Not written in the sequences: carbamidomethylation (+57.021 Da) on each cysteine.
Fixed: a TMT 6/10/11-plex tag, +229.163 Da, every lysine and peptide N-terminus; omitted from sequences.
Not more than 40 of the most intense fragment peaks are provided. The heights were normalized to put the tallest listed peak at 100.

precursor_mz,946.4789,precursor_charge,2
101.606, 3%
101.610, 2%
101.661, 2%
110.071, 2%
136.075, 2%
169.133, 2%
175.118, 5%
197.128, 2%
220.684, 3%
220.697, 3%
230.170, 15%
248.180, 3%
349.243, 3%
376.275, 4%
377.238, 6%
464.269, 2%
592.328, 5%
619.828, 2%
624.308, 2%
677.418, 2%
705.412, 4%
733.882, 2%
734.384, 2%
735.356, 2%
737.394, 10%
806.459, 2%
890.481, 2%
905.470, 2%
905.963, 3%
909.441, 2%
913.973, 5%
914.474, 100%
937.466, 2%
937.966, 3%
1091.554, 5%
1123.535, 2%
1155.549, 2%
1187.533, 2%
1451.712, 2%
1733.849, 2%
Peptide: FSQITSM[Oxidation]DLSAYAGR [confident, 99%]
Modified residues: oxidation on M7
Chemical formula: C79[13C]4H131N20[15N]O27S
Calculated monoisotopic mass: 1890.9349 Da
Mass error: +4.4 ppm
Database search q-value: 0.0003
Precursor neutral mass: 1890.943 Da
Residues whose order the peaks leave open: S6-D8, S10-G14
Ion assignments:
175.118: y1
624.308: y6
737.394: y7
1187.533: y11
377.238: b1
464.269: b2
592.328: b3
705.412: b4
806.459: b5
1155.549: b8
1123.535: y11-CH4SO
1451.712: y14-CH4SO
1091.554: b8-CH4SO
349.243: a1
677.418: a4
914.474: parent-CH4SO++
937.466: parent-H2O++
937.966: parent-NH3++
136.075: imm. Y
230.170: whole tag

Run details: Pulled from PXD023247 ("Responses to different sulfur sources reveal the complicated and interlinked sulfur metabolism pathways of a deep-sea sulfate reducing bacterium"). The sample is from Oceanidesulfovibrio marinus. Experimental condition: run type: fraction series; strain: CS1; material: cells. Protein digestion was performed with trypsin. Acquired on Q Exactive Plus with HCD.